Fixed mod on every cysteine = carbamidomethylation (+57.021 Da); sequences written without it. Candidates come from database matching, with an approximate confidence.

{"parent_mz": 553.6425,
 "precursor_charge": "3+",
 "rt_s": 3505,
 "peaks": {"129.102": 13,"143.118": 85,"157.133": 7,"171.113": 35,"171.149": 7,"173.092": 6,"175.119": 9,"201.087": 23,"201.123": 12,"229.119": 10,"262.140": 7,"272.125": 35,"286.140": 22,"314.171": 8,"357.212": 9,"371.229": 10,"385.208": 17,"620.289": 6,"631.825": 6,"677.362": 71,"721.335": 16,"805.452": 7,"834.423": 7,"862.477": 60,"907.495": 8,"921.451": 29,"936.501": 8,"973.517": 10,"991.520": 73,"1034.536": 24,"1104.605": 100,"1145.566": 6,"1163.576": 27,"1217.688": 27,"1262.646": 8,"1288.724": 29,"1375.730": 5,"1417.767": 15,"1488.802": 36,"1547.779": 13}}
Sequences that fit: {"AVAEAILEGKPLYER": 0.99}
Modifications: none | Chemical formula: C75H123N19O23 | Explained intensity: 71% | Bond coverage: 10 of 14 | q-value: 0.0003 | Neutral mass: 1657.906 Da | Stretches of unproven order: A1-V2, P11-E14
Fragment ions: 1104.605 is y9, 143.118 is a2, 991.520 is y8, 677.362 is y5, 862.477 is y7, 1488.802 is y13, 272.125 is internal-AEA, 171.113 is b2, 1288.724 is y11, 1217.688 is y10, 201.087 is internal-AE, 385.208 is internal-AEAI, 1417.767 is y12, 973.517 is y8-18, 175.119 is y1, 314.171 is internal-EAI, 805.452 is y6, 173.092 is internal-AE-28

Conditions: The protease used was trypsin. What were the spectra measured on? Orbitrap Exploris 480.